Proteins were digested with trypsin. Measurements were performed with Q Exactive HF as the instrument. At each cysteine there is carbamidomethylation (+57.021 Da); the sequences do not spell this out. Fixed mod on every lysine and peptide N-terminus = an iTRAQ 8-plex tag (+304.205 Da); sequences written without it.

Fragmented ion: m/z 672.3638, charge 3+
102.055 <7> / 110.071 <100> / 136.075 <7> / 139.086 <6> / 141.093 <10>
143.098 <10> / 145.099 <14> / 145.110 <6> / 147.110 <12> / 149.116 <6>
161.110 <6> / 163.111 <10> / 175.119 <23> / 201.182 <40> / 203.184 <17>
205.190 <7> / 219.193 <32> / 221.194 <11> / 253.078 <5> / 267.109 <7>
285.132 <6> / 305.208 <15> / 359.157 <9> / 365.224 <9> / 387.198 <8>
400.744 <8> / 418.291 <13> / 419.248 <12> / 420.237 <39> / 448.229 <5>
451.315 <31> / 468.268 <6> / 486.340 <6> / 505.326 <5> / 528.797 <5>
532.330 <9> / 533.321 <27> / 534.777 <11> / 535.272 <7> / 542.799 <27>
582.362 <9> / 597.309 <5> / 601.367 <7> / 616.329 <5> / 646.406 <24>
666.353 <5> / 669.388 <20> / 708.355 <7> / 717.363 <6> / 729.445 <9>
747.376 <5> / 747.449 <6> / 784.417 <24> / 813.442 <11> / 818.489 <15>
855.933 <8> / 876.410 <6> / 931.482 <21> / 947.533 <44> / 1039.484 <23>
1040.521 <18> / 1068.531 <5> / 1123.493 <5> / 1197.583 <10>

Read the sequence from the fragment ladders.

In neutral form, the 3+ precursor at m/z 672.3638 has a mass of 2014.070 Da.

In the y series, reading runs from the C-terminus and begins at water plus a proton (19.018):
y1 451.315: +432.297 = K(+304.21)
y2 582.362: +131.047 = M
y3 669.388: +87.026 = S
y4 784.417: +115.029 = maybe D
y5 931.482: +147.065 = F
y6 1068.531: +137.049 = H
y7 1197.583: +129.052 = E
Final y -> MH+: 817.49 = an open gap

Beginning at a proton (1.007), read the b ions from the N-terminus:
b1 420.237: +419.230 = D with the terminal +304.21
b2 533.321: +113.084 = L/I
b3 646.406: +113.085 = L/I
b4 747.449: +101.043 = T
b5 818.489: +71.040 = A
b6 947.533: +129.044 = E

Sequence with mass gaps: DLLTAEHF[115.029 Da]SMK. Leu and Ile weigh the same, so both are written L.

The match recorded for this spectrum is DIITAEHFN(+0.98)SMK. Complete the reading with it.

115.029: N(+0.98), 115.027 by calculation
Calculated mass 2014.065 Da; observed 2014.070 Da.

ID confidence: 99%
Matched peaks: 451.315 y1, 582.362 y2, 669.388 y3, 784.417 y4, 931.482 y5, 1068.531 y6, 534.777 y6++, 1197.583 y7, 420.237 b1, 533.321 b2, 646.406 b3, 747.449 b4, 818.489 b5, 947.533 b6, 542.799 b7++, 616.329 b8++, 717.363 b10++, 729.445 b4-H2O, 708.355 b10-H2O++, 505.326 a2, 666.353 parent-H2O+++, 267.109 internal-EH, 285.132 internal-HF, 102.055 E immonium, 110.071 H immonium